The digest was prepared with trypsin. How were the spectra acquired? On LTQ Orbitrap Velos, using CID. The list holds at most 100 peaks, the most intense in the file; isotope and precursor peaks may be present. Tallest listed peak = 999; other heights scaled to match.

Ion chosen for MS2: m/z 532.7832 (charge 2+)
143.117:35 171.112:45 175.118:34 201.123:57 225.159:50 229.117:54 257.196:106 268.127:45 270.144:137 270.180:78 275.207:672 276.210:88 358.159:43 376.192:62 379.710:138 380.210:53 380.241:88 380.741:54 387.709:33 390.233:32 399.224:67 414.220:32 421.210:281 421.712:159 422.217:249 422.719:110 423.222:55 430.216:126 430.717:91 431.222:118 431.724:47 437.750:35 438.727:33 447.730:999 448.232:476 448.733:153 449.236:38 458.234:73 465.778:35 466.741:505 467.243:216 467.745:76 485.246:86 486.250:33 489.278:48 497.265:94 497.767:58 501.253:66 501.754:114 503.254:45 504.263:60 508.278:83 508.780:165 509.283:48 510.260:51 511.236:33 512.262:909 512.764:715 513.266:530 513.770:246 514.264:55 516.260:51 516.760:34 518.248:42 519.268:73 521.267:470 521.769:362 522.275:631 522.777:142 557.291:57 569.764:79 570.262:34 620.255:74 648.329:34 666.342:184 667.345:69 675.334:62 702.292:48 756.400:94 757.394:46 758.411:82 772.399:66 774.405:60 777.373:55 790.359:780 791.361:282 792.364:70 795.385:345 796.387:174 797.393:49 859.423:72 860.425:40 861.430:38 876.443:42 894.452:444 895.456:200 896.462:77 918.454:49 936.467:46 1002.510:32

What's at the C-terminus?
Lysine (K)

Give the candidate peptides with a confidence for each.
AVVEEFDKK (prob. 99%)

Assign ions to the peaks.
a2 (143.117), b2 (171.112), int(VE-CO) (201.123), int(VE) (229.117), y2-H2O (257.196), b3 (270.180), y2 (275.207), y2 iso1 (276.210), int(VEE) (358.159), y3 (390.233), b4 (399.224), y7-H2O++ (438.727), y7++ (447.730), y7++ iso1 (448.232), y7++ iso2 (448.733), y7++ iso3 (449.236), y8++ (497.265), y8++ iso1 (497.767), y5-H2O (648.329), y5 (666.342), y5 iso1 (667.345), b6 (675.334), y6-H2O (777.373), b7 (790.359), b7 iso1 (791.361), b7 iso2 (792.364), y6 (795.385), y6 iso1 (796.387), y6 iso2 (797.393), y7-H2O (876.443), y7 (894.452), y7 iso1 (895.456), y7 iso2 (896.462), b8 (918.454)

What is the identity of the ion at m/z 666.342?
You are looking at y5 at m/z 666.342, which corresponds to the last 5 residues (EFDKK), charge 1+.

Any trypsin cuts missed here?
Yes, 1; the enzyme did not cut after K8.

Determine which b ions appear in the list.
b2, b3, b4, b6, b7 and b8.

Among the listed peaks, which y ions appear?
y2, y3, y5, y6, y7 and y8.